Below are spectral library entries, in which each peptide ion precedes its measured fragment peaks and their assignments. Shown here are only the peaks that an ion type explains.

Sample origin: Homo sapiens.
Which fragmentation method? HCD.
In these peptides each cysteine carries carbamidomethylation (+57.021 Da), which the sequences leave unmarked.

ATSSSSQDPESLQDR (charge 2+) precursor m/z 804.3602
145.097 52 a(2)
147.076 21 int(SS-CO)
155.082 49 b(2)-H2O
157.061 48 int(SS-H2O)
173.092 95 b(2)
175.072 36 int(SS)
175.119 203 y(1)
198.087 26 int(SQ-H2O)
216.098 36 int(SQ)
227.102 17 int(PE)
242.114 96 b(3)-H2O
244.093 70 int(QD)
285.121 23 int(SSQ-H2O)
290.146 76 y(2)
303.129 14 int(SSQ)
313.114 27 int(SQD-H2O)
329.145 59 b(4)-H2O
331.125 69 int(SQD)
347.156 12 b(4)
400.193 12 y(3)-H2O
401.179 16 y(3)-NH3
416.177 36 b(5)-H2O
418.155 32 int(SSQD)
418.205 134 y(3)
503.210 16 b(6)-H2O
531.289 76 y(4)
618.320 222 y(5)
631.269 15 b(7)-H2O
670.307 16 int(PESLQD)
746.300 16 b(8)-H2O
747.370 36 y(6)
764.305 26 b(8)
826.404 29 y(7)-H2O
844.416 999 y(7)
941.435 16 y(8)-H2O
942.422 18 y(8)-NH3
959.444 228 y(8)
1070.475 39 y(9)-NH3
1087.498 52 y(9)
1174.532 91 y(10)
1261.565 51 y(11)
1348.609 25 y(12)
1435.628 15 y(13)
Chance of being right: 99%

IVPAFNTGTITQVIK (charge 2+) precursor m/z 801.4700
120.081 243 immonium F
129.102 271 y(1)-H2O
130.086 73 y(1)-NH3
141.102 267 int(PA-CO)
147.113 234 y(1)
169.098 579 int(PA)
185.165 349 a(2)
213.159 195 b(2)
215.140 62 int(TI)
216.100 53 int(NT)
260.197 237 y(2)
316.166 249 int(PAF)
359.266 69 y(3)
430.207 105 int(PAFN)
487.326 80 y(4)
531.255 84 int(PAFNT)
588.375 289 y(5)
686.384 118 y(13)-H2O(2+)
695.391 999 y(13)(2+)
701.461 56 y(6)
859.528 539 y(8)
960.570 307 y(9)
1074.618 456 y(10)
1221.690 215 y(11)
1389.786 84 y(13)
Chance of being right: 99%